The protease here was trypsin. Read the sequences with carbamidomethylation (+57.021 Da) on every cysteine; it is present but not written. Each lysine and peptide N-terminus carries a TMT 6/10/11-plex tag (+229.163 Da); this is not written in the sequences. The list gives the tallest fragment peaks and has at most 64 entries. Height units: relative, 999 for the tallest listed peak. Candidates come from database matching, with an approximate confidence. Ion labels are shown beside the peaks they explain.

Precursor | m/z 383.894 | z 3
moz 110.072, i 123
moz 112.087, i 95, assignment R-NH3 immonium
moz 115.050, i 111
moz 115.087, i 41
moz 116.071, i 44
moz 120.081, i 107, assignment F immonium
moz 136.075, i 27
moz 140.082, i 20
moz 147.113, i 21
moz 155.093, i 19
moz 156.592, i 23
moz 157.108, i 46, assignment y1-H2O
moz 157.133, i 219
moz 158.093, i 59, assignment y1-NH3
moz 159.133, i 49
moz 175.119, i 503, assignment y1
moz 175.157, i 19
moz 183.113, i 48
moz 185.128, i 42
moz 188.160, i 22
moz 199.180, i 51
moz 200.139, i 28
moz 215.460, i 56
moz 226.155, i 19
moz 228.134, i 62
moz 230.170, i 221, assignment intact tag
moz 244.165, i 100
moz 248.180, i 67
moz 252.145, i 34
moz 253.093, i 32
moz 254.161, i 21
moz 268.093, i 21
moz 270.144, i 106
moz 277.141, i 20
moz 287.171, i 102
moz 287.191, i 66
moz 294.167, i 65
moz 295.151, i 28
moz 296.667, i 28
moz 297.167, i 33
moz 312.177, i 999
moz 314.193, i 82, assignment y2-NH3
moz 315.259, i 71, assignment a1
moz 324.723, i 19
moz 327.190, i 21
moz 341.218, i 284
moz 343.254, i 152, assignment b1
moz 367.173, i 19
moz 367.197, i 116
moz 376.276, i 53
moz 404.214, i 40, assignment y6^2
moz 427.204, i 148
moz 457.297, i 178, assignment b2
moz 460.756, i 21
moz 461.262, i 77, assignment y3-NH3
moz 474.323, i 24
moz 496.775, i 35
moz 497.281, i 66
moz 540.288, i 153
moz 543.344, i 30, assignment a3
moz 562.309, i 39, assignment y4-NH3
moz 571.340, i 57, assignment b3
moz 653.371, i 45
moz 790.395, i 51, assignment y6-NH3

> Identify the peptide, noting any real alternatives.
INNTFRR, 95%

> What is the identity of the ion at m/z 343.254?
Peak at m/z 343.254, assigned b1: the first residue (I), charge 1+.

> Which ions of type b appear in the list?
b1, b2 and b3.